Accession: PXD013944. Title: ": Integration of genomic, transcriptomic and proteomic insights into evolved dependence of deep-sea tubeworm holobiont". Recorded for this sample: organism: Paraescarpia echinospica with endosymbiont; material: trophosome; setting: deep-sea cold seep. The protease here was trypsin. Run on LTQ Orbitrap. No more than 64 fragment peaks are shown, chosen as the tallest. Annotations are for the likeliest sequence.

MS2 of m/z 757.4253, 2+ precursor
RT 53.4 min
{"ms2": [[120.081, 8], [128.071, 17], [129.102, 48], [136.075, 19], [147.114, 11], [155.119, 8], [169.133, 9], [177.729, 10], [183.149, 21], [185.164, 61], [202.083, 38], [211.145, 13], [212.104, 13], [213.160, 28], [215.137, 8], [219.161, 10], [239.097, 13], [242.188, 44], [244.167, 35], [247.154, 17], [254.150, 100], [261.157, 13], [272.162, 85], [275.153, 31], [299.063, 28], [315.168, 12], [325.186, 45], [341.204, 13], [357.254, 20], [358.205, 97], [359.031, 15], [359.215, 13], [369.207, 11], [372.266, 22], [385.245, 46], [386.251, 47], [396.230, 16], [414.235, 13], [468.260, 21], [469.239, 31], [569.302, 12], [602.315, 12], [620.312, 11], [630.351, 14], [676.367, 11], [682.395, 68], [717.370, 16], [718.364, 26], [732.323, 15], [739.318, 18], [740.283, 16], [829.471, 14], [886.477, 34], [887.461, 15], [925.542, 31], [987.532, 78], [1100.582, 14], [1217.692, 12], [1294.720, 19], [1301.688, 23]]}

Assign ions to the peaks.
147.11 = y1, 261.16 = y2, 358.21 = y3, 682.40 = y6, 829.47 = y7, 886.48 = y8, 987.53 = y9, 1301.69 = y12, 213.16 = b2, 414.24 = b4, 129.10 = y1-H2O, 468.26 = y4-H2O, 469.24 = y4-NH3, 396.23 = b4-H2O, 185.16 = a2, 254.15 = internal-ITG-H2O, 272.16 = internal-ITG, 315.17 = internal-SNI, 325.19 = internal-PVQ, 120.08 = immonium F

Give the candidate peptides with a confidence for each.
LVSNITGFPVQPNK
Posterior probability: 0.99
Alternatives: none

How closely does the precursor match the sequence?
Calculation gives m/z 757.4223, hence an error of +4.0 ppm.

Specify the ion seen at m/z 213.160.
m/z 213.160, ion b2, the first 2 residues (LV), charge 1+.

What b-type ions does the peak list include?
b2 and b4.